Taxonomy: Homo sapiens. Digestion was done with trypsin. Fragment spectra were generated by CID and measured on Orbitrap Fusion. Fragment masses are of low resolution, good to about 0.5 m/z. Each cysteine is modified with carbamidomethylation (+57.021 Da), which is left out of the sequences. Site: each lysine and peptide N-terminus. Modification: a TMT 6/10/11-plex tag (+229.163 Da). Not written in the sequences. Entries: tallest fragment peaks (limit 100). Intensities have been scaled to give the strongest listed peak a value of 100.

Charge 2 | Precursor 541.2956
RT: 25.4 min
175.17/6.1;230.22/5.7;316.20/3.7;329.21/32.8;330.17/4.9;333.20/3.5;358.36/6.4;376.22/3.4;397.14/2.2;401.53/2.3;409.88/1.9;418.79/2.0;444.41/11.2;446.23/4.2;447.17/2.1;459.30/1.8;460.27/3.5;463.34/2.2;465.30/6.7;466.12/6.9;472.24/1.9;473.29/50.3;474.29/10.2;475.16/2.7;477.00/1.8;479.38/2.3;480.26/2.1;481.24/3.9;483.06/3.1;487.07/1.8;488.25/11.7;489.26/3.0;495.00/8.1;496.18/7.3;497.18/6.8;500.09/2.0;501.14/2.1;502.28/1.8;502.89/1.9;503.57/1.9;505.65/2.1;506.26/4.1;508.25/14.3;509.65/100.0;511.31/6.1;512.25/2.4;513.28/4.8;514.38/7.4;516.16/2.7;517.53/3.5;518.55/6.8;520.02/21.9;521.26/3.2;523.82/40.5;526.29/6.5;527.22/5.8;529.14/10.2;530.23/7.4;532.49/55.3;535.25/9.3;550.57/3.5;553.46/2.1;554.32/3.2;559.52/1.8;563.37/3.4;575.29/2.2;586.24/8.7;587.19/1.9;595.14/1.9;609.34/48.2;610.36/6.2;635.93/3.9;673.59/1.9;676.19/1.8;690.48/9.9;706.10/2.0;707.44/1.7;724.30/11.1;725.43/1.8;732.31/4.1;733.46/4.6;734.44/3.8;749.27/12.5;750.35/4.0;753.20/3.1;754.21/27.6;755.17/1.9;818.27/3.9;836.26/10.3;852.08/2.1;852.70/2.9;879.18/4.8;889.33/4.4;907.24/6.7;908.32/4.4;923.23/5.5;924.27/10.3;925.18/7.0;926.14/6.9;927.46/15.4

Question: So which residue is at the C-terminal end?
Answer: R = arginine.

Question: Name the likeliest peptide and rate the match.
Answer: QDLYSAR
How sure: high, 99%

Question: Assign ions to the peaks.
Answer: {"y1": 175.17, "y3": 333.20, "y5": 609.34, "y6": 724.30, "b2": 473.29, "b3": 586.24, "b4": 749.27, "b5": 836.26, "b4-NH3": 732.31, "b5-H2O": 818.27, "b6-H2O": 889.33, "precursor-H2O++": 532.49, "b2 isotope": 474.29, "b3 isotope": 587.19, "y5 isotope": 610.36, "y6 isotope": 725.43, "b4 isotope": 750.35}

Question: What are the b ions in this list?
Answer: b2, b3, b4 and b5.

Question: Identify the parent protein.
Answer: U4/U6.U5 tri-snRNP-associated protein 1 (SART1, O43290), residues 246 to 252.

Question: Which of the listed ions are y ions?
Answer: y1, y3, y5 and y6.